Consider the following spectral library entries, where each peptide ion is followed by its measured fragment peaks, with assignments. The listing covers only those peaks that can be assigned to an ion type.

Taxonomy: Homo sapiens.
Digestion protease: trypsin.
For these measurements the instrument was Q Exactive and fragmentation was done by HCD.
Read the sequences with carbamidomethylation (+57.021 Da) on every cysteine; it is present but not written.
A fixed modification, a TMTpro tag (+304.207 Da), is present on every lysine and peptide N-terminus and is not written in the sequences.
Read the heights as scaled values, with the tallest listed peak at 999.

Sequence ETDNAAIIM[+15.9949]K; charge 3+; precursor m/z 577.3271
230.077	265	internal-DN
267.682	216	y2-CH4SO²⁺
299.681	130	y2²⁺
305.214	307	tag ion
324.224	99	y3-CH4SO²⁺
331.124	122	internal-TDN
356.223	90	y3²⁺
406.263	94	a1
434.257	819	b1
451.320	951	y1
517.294	176	b2-H2O
534.357	946	y2-CH4SO
535.304	439	b2
598.355	526	y2
647.441	559	y3-CH4SO
650.331	575	b3
711.439	211	y3
736.380	90	a4
760.525	119	y4-CH4SO
764.374	999	b4
807.416	136	a5
835.412	633	b5
878.454	206	a6
906.448	842	b6
1019.532	106	b7
ID confidence: 99%

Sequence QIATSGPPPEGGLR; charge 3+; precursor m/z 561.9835
101.071	51	Q immonium
102.055	124	E immonium
155.081	116	internal-GP
158.092	58	y1-NH3
161.091	54	internal-TS-CO
171.076	100	internal-TS-H2O
175.119	213	y1
189.087	52	internal-TS
195.113	58	internal-PP
305.214	222	tag ion
314.674	104	y6²⁺
363.200	182	y7²⁺
402.245	185	y4
405.278	129	a1
433.273	999	b1
518.362	127	a2
546.357	645	b2
611.314	51	y6-NH3
617.394	299	b3
628.341	487	y6
708.369	77	y7-NH3
718.442	64	b4
725.394	579	y7
822.447	266	y8
844.482	80	b6-H2O
862.503	81	b6
879.468	132	y9
966.500	90	y10
1067.547	72	y11
ID confidence: 99%